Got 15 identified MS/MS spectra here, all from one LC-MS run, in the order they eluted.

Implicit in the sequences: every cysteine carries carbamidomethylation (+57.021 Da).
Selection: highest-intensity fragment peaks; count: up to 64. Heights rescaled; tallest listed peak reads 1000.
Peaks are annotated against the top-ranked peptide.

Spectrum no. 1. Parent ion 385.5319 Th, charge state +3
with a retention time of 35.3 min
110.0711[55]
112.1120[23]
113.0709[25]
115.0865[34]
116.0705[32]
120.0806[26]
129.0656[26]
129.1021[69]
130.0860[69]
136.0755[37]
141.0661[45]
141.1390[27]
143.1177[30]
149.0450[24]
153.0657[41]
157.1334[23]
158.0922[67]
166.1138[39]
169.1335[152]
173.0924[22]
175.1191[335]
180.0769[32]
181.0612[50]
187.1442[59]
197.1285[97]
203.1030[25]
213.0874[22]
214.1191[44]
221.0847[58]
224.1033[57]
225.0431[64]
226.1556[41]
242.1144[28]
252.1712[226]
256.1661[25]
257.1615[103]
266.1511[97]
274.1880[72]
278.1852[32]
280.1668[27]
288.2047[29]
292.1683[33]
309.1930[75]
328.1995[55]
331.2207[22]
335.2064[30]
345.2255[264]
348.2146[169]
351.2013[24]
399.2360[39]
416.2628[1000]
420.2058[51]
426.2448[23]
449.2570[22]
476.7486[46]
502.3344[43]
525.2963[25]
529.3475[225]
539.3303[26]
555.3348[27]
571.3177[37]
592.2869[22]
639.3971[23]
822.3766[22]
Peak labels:
y(1) +R 175.1191
y(2) +R 331.2207
y(2)^2 166.1138
y(6)^2 420.2058
y(7)^2 +L 476.7486
b(2) +TT 203.1030
y(1)-NH3 158.0922
y(4)-NH3 592.2869
y(6)-NH3 822.3766
Imm-Y 136.0755
Assignment: TTLTEYDRR
ID confidence: 0.90
Chemical formula: C48H79N15O18; Bonds covered: 4 of 8; Protein match: Probable redox regulatory protein Rv0495c (Rv0495c, P9WKU5); Neutral mass: 1153.574 Da

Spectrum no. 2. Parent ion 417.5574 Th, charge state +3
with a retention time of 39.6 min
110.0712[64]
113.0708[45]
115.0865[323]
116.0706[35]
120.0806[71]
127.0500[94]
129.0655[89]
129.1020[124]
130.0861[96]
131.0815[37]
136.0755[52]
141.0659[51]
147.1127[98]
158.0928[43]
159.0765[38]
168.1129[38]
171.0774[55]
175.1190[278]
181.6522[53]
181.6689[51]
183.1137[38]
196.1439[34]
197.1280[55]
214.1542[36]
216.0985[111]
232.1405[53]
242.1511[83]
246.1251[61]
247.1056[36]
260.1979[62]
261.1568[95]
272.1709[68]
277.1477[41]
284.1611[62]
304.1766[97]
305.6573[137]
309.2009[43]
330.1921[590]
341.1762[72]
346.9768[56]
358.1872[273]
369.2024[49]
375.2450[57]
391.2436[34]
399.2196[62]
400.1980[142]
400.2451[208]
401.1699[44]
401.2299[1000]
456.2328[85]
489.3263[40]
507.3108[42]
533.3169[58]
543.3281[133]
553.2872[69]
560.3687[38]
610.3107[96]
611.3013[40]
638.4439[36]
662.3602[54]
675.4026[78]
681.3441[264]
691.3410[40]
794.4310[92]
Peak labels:
y(1) +R 175.1190
y(2) +G 232.1405
y(3) +H 369.2024
y(4) +S 456.2328
y(5) +P 553.2872
y(5)^2 277.1477
y(6) +G 610.3107
y(6)^2 305.6573
y(7) +A 681.3441
y(7)^2 341.1762
y(8) +I 794.4310
b(2) +TN 216.0985
y(1)-NH3 158.0928
int(IAG) 242.1511
Imm-H 110.0712
Assignment: TNLQIAGPSHGR
ID confidence: 0.99
Chemical formula: C52H87N19O17; Bonds covered: 9 of 11; Protein match: Possible oxidoreductase (Rv2263, O53537); Neutral mass: 1249.650 Da

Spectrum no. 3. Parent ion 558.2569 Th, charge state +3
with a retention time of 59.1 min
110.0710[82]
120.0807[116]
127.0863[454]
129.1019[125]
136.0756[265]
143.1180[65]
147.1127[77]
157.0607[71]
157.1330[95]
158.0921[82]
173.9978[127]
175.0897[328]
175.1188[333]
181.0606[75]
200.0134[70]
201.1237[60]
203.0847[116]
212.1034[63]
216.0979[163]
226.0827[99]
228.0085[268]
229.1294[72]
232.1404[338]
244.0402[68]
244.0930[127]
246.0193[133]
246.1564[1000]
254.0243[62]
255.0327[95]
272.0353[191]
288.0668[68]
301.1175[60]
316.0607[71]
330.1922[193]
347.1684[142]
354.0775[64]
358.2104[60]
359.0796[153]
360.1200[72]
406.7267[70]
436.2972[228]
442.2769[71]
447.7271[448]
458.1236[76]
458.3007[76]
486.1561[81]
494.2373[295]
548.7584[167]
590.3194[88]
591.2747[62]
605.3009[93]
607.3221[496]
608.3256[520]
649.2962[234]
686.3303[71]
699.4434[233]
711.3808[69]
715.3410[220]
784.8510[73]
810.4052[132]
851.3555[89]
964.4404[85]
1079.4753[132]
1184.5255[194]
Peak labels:
y(1) +R 175.1188
y(2) +A 246.1564
y(5) +TED 591.2747
y(7)^2 +FR 447.7271
y(9)^2 +SD 548.7584
y(10)^2 +I 605.3009
y(12)^2 +GY 715.3410
b(2) +NE 244.0930
b(3) +G 301.1175
y(1)-NH3 158.0921
y(2)-NH3 229.1294
y(9)-NH3 1079.4753
b(2)-H2O 226.0827
a(2) 216.0979
Imm-F 120.0807
Imm-Y 136.0756
Assignment: NEGYISDFRTEDAR
ID confidence: 0.99
Chemical formula: C70H105N21O27; Bonds covered: 8 of 13; Protein match: Small ribosomal subunit protein uS8 (rpsH, P9WH27); Neutral mass: 1671.749 Da

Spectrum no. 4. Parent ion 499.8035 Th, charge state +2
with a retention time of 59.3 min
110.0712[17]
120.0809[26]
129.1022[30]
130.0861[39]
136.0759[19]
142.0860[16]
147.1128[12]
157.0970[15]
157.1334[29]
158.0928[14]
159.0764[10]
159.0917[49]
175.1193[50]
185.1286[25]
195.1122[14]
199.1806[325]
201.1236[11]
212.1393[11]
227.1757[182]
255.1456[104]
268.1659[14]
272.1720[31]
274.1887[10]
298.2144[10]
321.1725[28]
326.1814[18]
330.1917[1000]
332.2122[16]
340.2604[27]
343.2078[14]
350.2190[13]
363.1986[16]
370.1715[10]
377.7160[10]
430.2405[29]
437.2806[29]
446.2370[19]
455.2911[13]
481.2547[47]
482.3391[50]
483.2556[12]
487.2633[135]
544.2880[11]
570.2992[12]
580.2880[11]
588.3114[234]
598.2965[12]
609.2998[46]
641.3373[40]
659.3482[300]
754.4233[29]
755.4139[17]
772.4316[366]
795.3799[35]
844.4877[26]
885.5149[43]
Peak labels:
y(1) +R 175.1193
y(2) +P 272.1720
y(3) +A 343.2078
y(4) +S 430.2405
y(5) +G 487.2633
y(6) +T 588.3114
y(7) +A 659.3482
y(8) +L 772.4316
y(9) +L 885.5149
b(2) +LL 227.1757
b(3) +L 340.2604
y(1)-NH3 158.0928
y(2)-NH3 255.1456
y(3)-NH3 326.1814
y(6)-H2O 570.2992
y(7)-H2O 641.3373
y(7)-H2O^2 321.1725
y(8)-H2O 754.4233
y(8)-H2O^2 377.7160
a(2) 199.1806
int(LA-CO) 157.1334
int(TG) 159.0764
int(LA) 185.1286
int(LLA) 298.2144
Assignment: LLLATGSAPR
ID confidence: 0.99
Chemical formula: C44H79N13O13; Bonds covered: 9 of 9; Protein match: Probable reductase (Rv1869c, P95146); Neutral mass: 997.592 Da

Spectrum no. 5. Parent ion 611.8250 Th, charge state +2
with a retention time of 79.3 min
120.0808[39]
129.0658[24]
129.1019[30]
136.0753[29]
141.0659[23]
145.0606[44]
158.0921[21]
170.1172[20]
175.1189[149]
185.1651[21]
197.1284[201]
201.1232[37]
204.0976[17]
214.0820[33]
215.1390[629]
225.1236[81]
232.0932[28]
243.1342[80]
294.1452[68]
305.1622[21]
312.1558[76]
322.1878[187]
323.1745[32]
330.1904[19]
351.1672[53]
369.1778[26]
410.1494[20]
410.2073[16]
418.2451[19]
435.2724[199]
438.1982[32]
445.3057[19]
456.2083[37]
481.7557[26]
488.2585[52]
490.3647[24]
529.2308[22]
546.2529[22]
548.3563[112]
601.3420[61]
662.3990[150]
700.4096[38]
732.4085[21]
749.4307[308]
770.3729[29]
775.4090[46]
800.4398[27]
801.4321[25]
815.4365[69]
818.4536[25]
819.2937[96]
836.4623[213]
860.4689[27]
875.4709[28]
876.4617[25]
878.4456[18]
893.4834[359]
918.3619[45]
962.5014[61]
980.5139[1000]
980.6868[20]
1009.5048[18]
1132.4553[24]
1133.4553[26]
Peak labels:
y(1) +R 175.1189
y(2) +F 322.1878
y(3) +L 435.2724
y(4) +L 548.3563
y(5) +N 662.3990
y(6) +S 749.4307
y(7) +S 836.4623
y(8) +G 893.4834
y(9) +S 980.5139
b(2) +EL 243.1342
y(1)-NH3 158.0921
y(2)-NH3 305.1622
y(3)-NH3 418.2451
y(6)-NH3 732.4085
y(7)-H2O 818.4536
y(8)-H2O 875.4709
y(8)-NH3 876.4617
y(9)-H2O 962.5014
y(9)-H2O^2 481.7557
b(2)-H2O 225.1236
b(3)-H2O 312.1558
b(4)-H2O 369.1778
b(5)-H2O 456.2083
b(8)-H2O 770.3729
a(2) 215.1390
int(SG) 145.0606
int(LS) 201.1232
int(SGS-H2O) 214.0820
int(SGS) 232.0932
Imm-F 120.0808
Assignment: ELSGSSNLLFR
ID confidence: 0.99
Chemical formula: C53H87N15O18; Bonds covered: 9 of 10; Protein match: 2,3,4,5-tetrahydropyridine-2,6-dicarboxylate N-succinyltransferase (dapD, P9WP21); Neutral mass: 1221.635 Da
Probable second peptide in the scan: CEREEDVVDVINQAR/3 at m/z 611.29, with y(4) 488.2585, y(5) 601.3420, y(6) 700.4096, y(7) 815.4365, b(6) 819.2937, b(7) 918.3619, b(9) 1132.4553

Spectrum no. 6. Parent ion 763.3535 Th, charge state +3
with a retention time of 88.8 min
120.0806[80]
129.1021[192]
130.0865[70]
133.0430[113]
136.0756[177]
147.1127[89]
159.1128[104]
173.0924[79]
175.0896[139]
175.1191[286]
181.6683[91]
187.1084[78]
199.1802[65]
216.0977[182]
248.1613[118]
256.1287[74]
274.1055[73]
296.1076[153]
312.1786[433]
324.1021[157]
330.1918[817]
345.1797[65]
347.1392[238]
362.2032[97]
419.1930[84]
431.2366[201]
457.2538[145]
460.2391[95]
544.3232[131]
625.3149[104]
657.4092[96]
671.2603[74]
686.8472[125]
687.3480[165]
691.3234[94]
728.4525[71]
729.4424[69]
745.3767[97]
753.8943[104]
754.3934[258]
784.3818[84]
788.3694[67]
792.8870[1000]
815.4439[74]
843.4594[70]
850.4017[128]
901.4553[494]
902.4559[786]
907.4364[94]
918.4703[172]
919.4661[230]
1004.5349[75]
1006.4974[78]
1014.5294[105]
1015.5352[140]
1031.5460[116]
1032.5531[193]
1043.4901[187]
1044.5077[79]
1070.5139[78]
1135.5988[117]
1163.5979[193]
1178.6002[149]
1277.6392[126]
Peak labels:
y(1) +R 175.1191
y(7) 815.4439
y(12)^2 686.8472
y(14)^2 +PD 792.8870
y(15)^2 +D 850.4017
y(19)^2 1043.4901
b(4) 347.1392
a(2) 175.0896
int(ASG) 216.0977
int(SGE) 274.1055
y(12)^2 13C 687.3480
Assignment: MASGELDPDELAEDEANGLRR
ID confidence: 0.90
Chemical formula: C92H150N28O38S; Bonds covered: 7 of 20; Protein match: Putative S-adenosyl-L-methionine-dependent methyltransferase Rv0731c (Rv0731c, P9WFI5); Neutral mass: 2287.039 Da

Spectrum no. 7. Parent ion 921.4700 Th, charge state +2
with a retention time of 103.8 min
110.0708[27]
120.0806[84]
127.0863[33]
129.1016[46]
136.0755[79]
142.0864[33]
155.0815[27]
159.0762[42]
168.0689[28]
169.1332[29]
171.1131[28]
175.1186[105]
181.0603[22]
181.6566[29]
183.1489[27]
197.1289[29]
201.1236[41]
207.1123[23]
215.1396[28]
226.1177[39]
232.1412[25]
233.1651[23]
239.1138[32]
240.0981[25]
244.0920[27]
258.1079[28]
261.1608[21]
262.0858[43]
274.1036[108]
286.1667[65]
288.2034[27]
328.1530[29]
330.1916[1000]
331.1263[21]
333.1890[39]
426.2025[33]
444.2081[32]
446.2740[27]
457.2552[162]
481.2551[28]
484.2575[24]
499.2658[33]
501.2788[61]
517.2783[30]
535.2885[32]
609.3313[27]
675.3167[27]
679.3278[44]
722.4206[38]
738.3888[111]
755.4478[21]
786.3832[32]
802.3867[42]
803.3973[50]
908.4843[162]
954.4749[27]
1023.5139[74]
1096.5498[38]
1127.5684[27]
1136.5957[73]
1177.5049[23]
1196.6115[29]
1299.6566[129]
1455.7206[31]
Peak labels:
y(1) +R 175.1186
y(2) +G 232.1412
y(3) +T 333.1890
y(4) +I 446.2740
y(5) +Y 609.3313
y(6) +L 722.4206
y(8) +GE 908.4843
y(9) +D 1023.5139
y(10) +L 1136.5957
y(11) +Y 1299.6566
b(2) +TG 159.0762
b(3) +D 274.1036
b(5) +LG 444.2081
b(5)-H2O 426.2025
Imm-Y 136.0755
Assignment: TGDLGVYLDGELYITGR
ID confidence: 0.99
Chemical formula: C82H128N20O28; Bonds covered: 13 of 16; Protein match: Acyl-AMP synthetase (fadD31, I6Y7V6); Neutral mass: 1840.925 Da

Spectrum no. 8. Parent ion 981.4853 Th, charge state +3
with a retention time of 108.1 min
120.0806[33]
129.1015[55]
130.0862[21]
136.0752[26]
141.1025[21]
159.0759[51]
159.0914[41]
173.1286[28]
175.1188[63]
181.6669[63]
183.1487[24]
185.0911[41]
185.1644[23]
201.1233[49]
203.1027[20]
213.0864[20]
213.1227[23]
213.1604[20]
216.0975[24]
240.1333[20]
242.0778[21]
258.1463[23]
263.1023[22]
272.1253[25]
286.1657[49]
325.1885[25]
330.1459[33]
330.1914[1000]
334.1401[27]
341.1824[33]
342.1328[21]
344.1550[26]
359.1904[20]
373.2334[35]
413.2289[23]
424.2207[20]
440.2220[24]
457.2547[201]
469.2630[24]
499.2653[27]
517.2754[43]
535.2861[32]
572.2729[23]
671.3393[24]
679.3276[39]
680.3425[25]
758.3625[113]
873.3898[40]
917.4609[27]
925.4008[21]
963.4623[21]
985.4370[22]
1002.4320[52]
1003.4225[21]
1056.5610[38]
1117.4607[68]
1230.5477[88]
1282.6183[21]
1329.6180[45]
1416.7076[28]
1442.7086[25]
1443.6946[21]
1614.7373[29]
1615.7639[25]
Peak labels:
y(1) +R 175.1188
y(5) 671.3393
y(6) +S 758.3625
y(7) +D 873.3898
y(8) +E 1002.4320
y(9) +D 1117.4607
y(10) +L 1230.5477
y(11) +V 1329.6180
y(12) +L 1442.7086
y(14) +GD 1614.7373
b(2) +TG 159.0759
b(3) +V 258.1463
b(4) +T 359.1904
b(3)-H2O 240.1333
b(4)-H2O 341.1824
int(SGA) 216.0975
int(VGD) 272.1253
int(SGAQ) 344.1550
Assignment: TGVTTVDSGAQLVVGDLVLDEDSHEVMR
ID confidence: 0.90
Chemical formula: C123H204N34O47S; Bonds covered: 13 of 27; Protein match: Probable transcriptional regulatory protein TcrX (tcrX, O69730); Neutral mass: 2941.434 Da

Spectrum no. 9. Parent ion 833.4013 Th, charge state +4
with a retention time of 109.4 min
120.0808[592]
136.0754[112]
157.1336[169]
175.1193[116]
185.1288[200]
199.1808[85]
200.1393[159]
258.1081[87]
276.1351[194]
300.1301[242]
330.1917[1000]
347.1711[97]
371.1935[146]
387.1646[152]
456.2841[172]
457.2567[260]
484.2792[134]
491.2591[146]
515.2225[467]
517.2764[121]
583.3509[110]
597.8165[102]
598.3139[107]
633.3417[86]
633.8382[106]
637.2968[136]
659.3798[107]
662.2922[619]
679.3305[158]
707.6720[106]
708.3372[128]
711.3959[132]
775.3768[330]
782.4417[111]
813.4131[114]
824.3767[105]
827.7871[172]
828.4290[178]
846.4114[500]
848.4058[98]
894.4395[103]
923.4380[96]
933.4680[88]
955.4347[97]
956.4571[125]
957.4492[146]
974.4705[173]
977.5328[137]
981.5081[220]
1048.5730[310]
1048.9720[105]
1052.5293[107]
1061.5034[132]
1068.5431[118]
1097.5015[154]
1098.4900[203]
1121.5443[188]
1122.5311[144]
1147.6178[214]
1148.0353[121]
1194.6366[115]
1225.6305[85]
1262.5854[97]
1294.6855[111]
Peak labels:
y(3) +HGS 300.1301
y(4) +S 387.1646
y(6) +GA 515.2225
y(7) +F 662.2922
y(8) +L 775.3768
y(9) +A 846.4114
y(10) +Q 974.4705
y(11) +F 1121.5443
b(2) +LA 185.1288
b(4) +EG 371.1935
b(5) +L 484.2792
b(6) +V 583.3509
b(8) +QA 782.4417
y(10)-H2O 956.4571
y(10)-NH3 957.4492
b(21)-NH3^2 1061.5034
a(2) 157.1336
a(5) 456.2841
int(AEG) 258.1081
int(FQ) 276.1351
int(AFQ) 347.1711
Imm-F 120.0808
Assignment: LAEGLVQAAALM(+15.99)EGHEADSQTAFQALFGASHGS
ID confidence: 0.90
Chemical formula: C143H220N40O50S; Bonds covered: 13 of 32; Protein match: ESAT-6-like protein EsxD (esxD, O05453); Neutral mass: 3329.576 Da

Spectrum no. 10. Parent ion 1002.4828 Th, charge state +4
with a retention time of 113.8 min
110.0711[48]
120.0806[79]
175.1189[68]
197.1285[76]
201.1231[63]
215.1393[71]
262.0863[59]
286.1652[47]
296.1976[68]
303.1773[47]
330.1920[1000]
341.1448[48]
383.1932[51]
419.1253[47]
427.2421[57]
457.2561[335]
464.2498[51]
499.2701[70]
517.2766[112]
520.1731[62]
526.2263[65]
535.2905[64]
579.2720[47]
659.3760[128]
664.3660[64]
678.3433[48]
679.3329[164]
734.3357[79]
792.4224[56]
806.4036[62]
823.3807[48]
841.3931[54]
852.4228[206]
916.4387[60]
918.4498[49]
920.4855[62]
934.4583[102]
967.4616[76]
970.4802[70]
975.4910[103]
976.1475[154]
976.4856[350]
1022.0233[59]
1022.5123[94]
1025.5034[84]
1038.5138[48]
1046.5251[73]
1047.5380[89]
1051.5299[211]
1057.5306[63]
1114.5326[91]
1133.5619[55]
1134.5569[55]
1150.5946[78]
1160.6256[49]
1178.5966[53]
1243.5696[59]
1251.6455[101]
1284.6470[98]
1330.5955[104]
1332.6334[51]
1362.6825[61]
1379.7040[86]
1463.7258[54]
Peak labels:
y(1) +R 175.1189
y(8) 852.4228
y(9) +D 967.4616
y(10) +F 1114.5326
y(11) +E 1243.5696
y(12) +S 1330.5955
y(13)^2 +H 734.3357
y(18)^2 1022.0233
y(19)^2 +A 1057.5306
y(21)^2 +EI 1178.5966
y(23)^2 +PD 1284.6470
y(27)^2 1463.7258
y(27)^3 976.1475
b(2) +LT 215.1393
y(25)-H2O^2 1362.6825
b(2)-H2O 197.1285
b(3)-H2O 296.1976
int(CEE) 419.1253
int(TCEE) 520.1731
Imm-H 110.0711
Imm-F 120.0806
y(27)^3 13C 976.4856
Assignment: LTVTCEETFPSSSPDEIAHILVLHSEFDGGFTSEVR
ID confidence: 0.90
Chemical formula: C176H268N44O61S; Bonds covered: 13 of 35; Protein match: Conserved protein (Rv0760c, I6WZD7); Neutral mass: 4005.902 Da

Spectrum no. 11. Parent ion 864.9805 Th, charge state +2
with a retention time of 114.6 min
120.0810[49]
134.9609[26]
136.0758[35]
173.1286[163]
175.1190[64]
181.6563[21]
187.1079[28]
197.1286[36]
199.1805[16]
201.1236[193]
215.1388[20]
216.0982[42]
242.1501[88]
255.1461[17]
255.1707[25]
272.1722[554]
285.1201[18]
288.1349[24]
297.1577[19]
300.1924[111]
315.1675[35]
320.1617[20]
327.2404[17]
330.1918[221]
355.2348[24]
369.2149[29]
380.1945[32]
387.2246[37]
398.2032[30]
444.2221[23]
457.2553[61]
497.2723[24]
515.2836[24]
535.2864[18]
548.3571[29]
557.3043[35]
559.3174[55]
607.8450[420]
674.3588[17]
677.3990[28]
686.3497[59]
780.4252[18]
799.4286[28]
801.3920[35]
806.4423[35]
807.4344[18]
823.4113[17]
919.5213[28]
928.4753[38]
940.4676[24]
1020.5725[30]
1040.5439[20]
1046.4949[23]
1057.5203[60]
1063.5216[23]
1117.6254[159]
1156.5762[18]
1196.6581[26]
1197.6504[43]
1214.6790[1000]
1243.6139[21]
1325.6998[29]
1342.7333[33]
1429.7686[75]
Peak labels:
y(1) +R 175.1190
y(4) +LFL 548.3571
y(5) +E 677.3990
y(6) +E 806.4423
y(7) +L 919.5213
y(8) +T 1020.5725
y(9) +P 1117.6254
y(9)^2 559.3174
y(10) +P 1214.6790
y(10)^2 607.8450
y(11) +Q 1342.7333
y(12) +S 1429.7686
b(2) +SL 201.1236
b(3) +V 300.1924
b(4) +S 387.2246
b(5) +Q 515.2836
y(10)-H2O 1196.6581
y(10)-NH3 1197.6504
y(11)-NH3 1325.6998
b(4)-H2O 369.2149
b(5)-H2O 497.2723
a(2) 173.1286
int(VS) 187.1079
int(TL-H2O) 197.1286
int(TL) 215.1388
int(SQ) 216.0982
int(VSQ-H2O) 297.1577
int(VSQ) 315.1675
Imm-F 120.0810
Assignment: SLVSQPPTLEELFLR
ID confidence: 0.99
Chemical formula: C79H129N19O24; Bonds covered: 11 of 14; Protein match: Multidrug efflux system ATP-binding protein Rv1218c (Rv1218c, O86311); Neutral mass: 1727.946 Da

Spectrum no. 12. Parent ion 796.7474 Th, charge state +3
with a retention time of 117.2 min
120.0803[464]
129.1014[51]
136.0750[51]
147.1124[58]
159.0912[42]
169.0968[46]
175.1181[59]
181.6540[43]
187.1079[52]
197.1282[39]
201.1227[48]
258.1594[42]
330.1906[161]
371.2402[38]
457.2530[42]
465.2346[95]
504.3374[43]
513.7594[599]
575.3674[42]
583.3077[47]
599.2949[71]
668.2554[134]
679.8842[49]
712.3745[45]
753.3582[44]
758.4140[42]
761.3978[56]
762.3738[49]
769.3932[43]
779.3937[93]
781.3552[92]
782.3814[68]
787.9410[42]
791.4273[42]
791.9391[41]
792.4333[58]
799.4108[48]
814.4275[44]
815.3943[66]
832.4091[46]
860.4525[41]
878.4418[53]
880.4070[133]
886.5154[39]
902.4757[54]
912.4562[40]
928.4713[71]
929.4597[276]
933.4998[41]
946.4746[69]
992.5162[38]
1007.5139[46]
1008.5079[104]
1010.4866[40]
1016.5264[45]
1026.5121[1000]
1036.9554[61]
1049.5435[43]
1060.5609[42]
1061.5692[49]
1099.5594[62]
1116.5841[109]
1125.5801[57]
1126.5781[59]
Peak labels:
y(1) +K 147.1124
y(7) 832.4091
y(8) +P 929.4597
y(8)^2 465.2346
y(9) +P 1026.5121
y(9)^2 513.7594
y(10) +V 1125.5801
b(5) 599.2949
b(6) +L 712.3745
b(7) +S 799.4108
b(8) +F 946.4746
b(10) +IG 1116.5841
y(1)-H2O 129.1014
y(9)-H2O 1008.5079
b(7)-NH3 782.3814
b(8)-H2O 928.4713
b(10)-NH3 1099.5594
a(2) 258.1594
int(VP) 197.1282
int(LS) 201.1227
int(PPDEND) 668.2554
Imm-F 120.0803
Imm-W 159.0912
y(10) 13C 1126.5781
Assignment: WVQNALSFIGFVPPDENDLVK
ID confidence: 0.99
Chemical formula: C112H166N26O32; Bonds covered: 10 of 20; Protein match: Signal peptidase I (lepB, P9WKA1); Neutral mass: 2387.220 Da

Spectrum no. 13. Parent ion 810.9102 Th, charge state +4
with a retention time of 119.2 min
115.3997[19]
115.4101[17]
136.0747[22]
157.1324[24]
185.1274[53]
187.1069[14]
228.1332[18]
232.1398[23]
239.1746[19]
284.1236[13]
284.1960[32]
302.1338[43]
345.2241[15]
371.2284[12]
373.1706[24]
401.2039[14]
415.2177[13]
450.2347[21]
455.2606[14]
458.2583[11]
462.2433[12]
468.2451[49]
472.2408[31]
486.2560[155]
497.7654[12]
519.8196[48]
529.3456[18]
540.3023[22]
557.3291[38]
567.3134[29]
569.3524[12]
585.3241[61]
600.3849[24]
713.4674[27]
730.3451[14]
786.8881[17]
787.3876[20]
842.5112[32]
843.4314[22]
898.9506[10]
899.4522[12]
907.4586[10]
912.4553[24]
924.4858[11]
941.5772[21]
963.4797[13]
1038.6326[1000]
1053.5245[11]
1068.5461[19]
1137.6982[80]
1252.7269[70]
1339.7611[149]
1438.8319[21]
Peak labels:
y(8) 912.4553
y(10) +GV 1068.5461
y(13)^2 +DEF 730.3451
y(14)^2 +L 786.8881
y(15)^2 +L 843.4314
y(16)^2 +Q 907.4586
b(2) +VQ 228.1332
b(4) +LN 455.2606
y(16)-NH3^2 898.9506
Imm-Y 136.0747
y(14)^2 13C 787.3876
y(16)-NH3^2 13C 899.4522
Assignment: VQLNPLEEAAAYQQLLDEFGVTHDELAAR
ID confidence: 0.90
Chemical formula: C143H222N38O48; Bonds covered: 8 of 28; Protein match: Probable chromosome-partitioning protein ParB (parB, P9WIJ9); Neutral mass: 3239.612 Da

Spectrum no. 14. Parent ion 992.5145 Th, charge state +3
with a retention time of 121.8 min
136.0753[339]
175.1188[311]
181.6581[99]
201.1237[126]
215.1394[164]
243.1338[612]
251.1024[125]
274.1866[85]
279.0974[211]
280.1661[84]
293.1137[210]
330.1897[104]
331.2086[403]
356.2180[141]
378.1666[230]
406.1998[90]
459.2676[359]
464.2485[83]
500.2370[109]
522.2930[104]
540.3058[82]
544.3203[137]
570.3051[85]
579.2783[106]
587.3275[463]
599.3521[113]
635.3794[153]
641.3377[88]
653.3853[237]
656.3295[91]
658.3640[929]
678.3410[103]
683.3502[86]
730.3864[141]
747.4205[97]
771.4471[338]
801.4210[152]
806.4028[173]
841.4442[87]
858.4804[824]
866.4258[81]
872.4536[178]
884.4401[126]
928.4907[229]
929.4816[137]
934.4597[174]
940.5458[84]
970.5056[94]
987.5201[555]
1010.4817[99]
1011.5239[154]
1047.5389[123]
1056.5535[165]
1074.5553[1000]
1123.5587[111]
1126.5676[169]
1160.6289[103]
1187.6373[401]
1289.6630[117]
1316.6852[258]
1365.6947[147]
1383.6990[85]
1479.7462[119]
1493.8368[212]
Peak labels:
y(1) +R 175.1188
y(2) +V 274.1866
y(3) +G 331.2086
y(4) +Q 459.2676
y(5) +Q 587.3275
y(6) +A 658.3640
y(7) +L 771.4471
y(8) +S 858.4804
y(9) +E 987.5201
y(10) +S 1074.5553
y(11) +L 1187.6373
y(12) +E 1316.6852
y(13) +Y 1479.7462
b(2) +LE 243.1338
b(3) +L 356.2180
b(6) +PTV 653.3853
b(11) 1126.5676
b(14) +LGS 1383.6990
y(5)-NH3 570.3051
y(6)-NH3 641.3377
y(8)-NH3 841.4442
y(10)-H2O 1056.5535
b(6)-H2O 635.3794
b(14)-H2O 1365.6947
a(2) 215.1394
int(TV) 201.1237
int(YE) 293.1137
int(LYE) 406.1998
int(PTVSD) 500.2370
Imm-Y 136.0753
Assignment: LELPTVSDGVDLGSLYELSESLAQQGVR
ID confidence: 0.99
Chemical formula: C129H211N33O47; Bonds covered: 18 of 27; Protein match: ATPase BagA (bagA, P9WKX5); Neutral mass: 2974.522 Da

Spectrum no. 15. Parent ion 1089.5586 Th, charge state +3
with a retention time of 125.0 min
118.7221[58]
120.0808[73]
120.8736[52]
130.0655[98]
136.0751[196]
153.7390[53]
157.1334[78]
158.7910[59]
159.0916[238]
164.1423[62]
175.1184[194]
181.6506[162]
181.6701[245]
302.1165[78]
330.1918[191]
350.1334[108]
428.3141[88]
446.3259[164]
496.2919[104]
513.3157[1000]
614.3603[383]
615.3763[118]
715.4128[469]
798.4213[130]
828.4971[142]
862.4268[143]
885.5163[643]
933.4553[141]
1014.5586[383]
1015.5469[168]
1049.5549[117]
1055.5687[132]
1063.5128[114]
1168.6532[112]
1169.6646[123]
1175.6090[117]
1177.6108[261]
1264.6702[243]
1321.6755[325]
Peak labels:
y(1) +R 175.1184
y(4) +PQI 513.3157
y(5) +T 614.3603
y(6) +T 715.4128
y(7) +L 828.4971
y(8) +G 885.5163
y(9) +E 1014.5586
y(10) +Y 1177.6108
y(11) +S 1264.6702
y(12) +G 1321.6755
b(8) 798.4213
b(11) +VTG 1055.5687
b(12) +L 1168.6532
y(4)-NH3 496.2919
a(2) 157.1334
int(WD) 302.1165
int(YEG) 350.1334
Imm-Y 136.0751
Imm-W 159.0916
b(12) 13C 1169.6646
Assignment: LAGLTVNEVTGLLAEWDYGSYEGLTTPQIR
ID confidence: 0.90
Chemical formula: C147H228N36O48; Bonds covered: 13 of 29; Protein match: Acid phosphatase (gpm2, Q6MWZ7); Neutral mass: 3265.654 Da

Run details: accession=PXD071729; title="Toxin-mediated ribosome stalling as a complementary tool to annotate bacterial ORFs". Material from Mycobacterium tuberculosis H37Rv was analysed. Digestion was done with trypsin. The experiment used Orbitrap Eclipse as its mass spectrometer.